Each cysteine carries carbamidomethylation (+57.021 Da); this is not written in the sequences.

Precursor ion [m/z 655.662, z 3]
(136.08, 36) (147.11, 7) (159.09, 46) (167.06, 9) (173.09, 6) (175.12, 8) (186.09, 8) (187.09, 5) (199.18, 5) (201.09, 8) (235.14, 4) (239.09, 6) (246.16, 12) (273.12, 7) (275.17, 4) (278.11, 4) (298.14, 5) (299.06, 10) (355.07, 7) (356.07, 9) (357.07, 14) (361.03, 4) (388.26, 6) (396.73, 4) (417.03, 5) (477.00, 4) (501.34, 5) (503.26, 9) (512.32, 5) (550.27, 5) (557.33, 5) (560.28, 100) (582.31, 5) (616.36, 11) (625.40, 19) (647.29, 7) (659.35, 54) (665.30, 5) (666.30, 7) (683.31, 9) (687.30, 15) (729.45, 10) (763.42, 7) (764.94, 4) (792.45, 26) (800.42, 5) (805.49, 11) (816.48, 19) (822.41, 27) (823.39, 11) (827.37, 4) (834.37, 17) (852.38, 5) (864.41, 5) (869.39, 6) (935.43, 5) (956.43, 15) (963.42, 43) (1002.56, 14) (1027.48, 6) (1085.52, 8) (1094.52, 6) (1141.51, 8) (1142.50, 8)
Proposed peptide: SSRPGSDFEWSLDLLQK
Posterior probability: 0.99
PTMs: none
Calculated mass: 1963.9640 Da
Backbone bonds with an ion: 10 of 16
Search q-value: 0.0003
Protein match: Lipoyl synthase (lipA, Q9HX25)
Residues: 210-226
Neutral mass: 1963.964 Da
Order not shown by the fragments: S1-D7
Fragment assignments: 159.09 is Imm-W | 963.42 is b9 | 816.48 is y7 | 834.37 is b8 | 687.30 is b7 | 1002.56 is y8 | 616.36 is y5 | 729.45 is y6 | 147.11 is y1 | 666.30 is b12-H2O^2 | 388.26 is y3 | 501.34 is y4 | 275.17 is y2

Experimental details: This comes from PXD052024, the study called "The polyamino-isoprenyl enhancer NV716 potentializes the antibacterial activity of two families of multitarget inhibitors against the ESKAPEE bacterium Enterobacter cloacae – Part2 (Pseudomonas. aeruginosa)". The sample comes from Pseudomonas aeruginosa BWHPSA046. Lysate (1 mg/mL) incubated with CyC32yne 200 µM or DMSO overnight; click reaction with desthiobiotin-PEG3-azide; acetone precipitation; streptavidin enrichment; in-gel trypsin digestion; nanoLC-MS/MS on Q Exactive Plus (HCD). The sample: strain: PAO1; material: total cell lysate; extract: streptavidin enrichment of desthiobiotin-clicked proteins. Digestion: trypsin. Run on Q Exactive Plus. Fragments with a clear isotope pattern were recalculated as singly charged ions.